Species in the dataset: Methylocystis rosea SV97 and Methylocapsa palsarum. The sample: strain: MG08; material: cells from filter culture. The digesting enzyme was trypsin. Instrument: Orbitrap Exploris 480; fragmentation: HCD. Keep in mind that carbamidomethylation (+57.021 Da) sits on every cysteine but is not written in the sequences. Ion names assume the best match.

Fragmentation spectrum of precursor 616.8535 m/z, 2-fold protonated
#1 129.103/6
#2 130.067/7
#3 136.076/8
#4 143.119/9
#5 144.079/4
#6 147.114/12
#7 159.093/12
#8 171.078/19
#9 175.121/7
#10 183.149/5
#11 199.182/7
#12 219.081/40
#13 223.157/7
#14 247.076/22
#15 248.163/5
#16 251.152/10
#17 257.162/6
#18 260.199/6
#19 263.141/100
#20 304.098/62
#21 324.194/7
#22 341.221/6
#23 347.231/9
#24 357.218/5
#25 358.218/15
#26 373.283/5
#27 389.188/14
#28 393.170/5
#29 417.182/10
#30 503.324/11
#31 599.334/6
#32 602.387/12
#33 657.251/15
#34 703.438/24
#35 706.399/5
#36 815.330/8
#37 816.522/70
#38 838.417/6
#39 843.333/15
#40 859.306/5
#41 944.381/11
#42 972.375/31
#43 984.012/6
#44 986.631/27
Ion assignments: 147.114 (y1), 248.163 (y2), 347.231 (y3), 503.324 (y5), 602.387 (y6), 703.438 (y7), 816.522 (y8), 986.631 (y10), 247.076 (b2), 304.098 (b3), 417.182 (b4), 129.103 (y1-H2O), 219.081 (a2), 389.188 (a4), 357.218 (internal TVGV)
Call: DMGILTVGVVTK - 0.99
Error: +6.4 ppm
Intensity explained: 48%
Bond coverage: 9 of 11
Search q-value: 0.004
Protein match: Cell division protein FtsZ (ftsZ, A0A1I4BJV8)
Protein positions: 126-137
Precursor neutral mass: 1231.692 Da
Order taken from the database: D1-M2, G8-V9